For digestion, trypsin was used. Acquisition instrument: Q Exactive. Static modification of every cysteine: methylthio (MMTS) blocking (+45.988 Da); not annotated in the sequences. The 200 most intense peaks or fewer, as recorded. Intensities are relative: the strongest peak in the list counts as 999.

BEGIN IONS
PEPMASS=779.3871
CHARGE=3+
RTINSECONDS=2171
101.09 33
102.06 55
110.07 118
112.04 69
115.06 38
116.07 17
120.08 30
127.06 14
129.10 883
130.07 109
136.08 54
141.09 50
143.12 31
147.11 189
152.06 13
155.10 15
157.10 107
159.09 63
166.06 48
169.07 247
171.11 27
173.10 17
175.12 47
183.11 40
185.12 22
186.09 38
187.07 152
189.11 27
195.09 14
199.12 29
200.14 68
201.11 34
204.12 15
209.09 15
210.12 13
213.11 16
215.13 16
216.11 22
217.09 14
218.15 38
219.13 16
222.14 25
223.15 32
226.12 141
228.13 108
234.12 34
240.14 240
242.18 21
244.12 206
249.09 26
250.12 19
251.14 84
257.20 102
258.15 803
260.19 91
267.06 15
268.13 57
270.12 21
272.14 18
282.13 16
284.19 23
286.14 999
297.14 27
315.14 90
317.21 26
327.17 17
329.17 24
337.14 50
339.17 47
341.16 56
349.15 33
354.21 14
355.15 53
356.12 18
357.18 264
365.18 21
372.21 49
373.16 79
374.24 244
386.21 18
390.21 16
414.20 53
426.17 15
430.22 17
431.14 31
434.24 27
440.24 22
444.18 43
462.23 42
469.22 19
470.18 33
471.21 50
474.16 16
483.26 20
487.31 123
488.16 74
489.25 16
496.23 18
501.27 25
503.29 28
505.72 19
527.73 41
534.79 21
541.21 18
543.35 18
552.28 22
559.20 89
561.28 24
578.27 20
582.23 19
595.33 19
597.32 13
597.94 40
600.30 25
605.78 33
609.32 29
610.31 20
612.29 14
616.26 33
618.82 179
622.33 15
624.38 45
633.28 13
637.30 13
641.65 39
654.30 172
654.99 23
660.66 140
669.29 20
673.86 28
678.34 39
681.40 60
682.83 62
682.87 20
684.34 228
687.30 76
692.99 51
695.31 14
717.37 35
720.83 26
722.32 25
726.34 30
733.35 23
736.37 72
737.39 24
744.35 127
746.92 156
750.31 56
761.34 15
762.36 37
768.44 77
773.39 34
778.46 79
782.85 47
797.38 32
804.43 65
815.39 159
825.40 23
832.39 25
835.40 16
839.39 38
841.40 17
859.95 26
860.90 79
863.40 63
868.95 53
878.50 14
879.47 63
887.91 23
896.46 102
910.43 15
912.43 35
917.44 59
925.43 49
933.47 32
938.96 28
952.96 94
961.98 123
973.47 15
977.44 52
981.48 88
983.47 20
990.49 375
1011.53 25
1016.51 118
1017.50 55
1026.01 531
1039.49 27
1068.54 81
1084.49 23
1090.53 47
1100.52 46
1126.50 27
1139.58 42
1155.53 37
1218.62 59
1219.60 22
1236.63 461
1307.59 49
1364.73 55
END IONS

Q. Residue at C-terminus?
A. Residue: lysine (K).

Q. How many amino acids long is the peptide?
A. 23 amino acid residues.

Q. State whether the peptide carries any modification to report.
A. Yes; acetylation on the N-terminus.

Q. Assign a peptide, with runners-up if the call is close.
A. (+42.01)-SGVAGGEEDKKPAGDQSGHINLK (99%)

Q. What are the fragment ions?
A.
y_1+	147.11
y_2+	260.19
y_3+	374.24
y_5+	624.38
y_6+	681.40
y_7+	768.44
y_9+	1011.53
y_10+	1068.54
y_10++	534.79
y_11+	1139.58
y_12+	1236.63
y_12++	618.82
y_13+	1364.73
y_13++	682.87
y_14++	746.92
y_15++	804.43
y_16++	868.95
y_17++	933.47
y_18++	961.98
y_19++	990.49
y_20++	1026.01
y_20+++	684.34
y_21+++	717.37
y_22+++	736.37
b_2+	187.07
b_3+	286.14
b_4+	357.18
b_5+	414.20
b_6+	471.21
b_11+	1100.52
b_15++	720.83
b_19++	925.43
y_1-H2O+	129.10
y_8-H2O+	878.50
y_8-NH3+	879.47
y_8-NH3++	440.24
y_11-H2O++	561.28
y_12-H2O+	1218.62
y_12-NH3+	1219.60
y_12-NH3++	610.31
y_13-H2O++	673.86
y_16-H2O++	859.95
y_18-H2O++	952.96
y_19-H2O++	981.48
b_3-H2O+	268.13
b_4-H2O+	339.17
b_14-H2O++	654.30
a_1+	102.06
a_3+	258.15
p-H2O+++	773.39
internal VA-CO	143.12
internal GV	157.10
internal VA	171.11
internal GH	195.09
internal IN	228.13
internal KK	257.20
internal KPAG	354.21
internal GEED	431.14
internal EDKK	501.27
imm H	110.07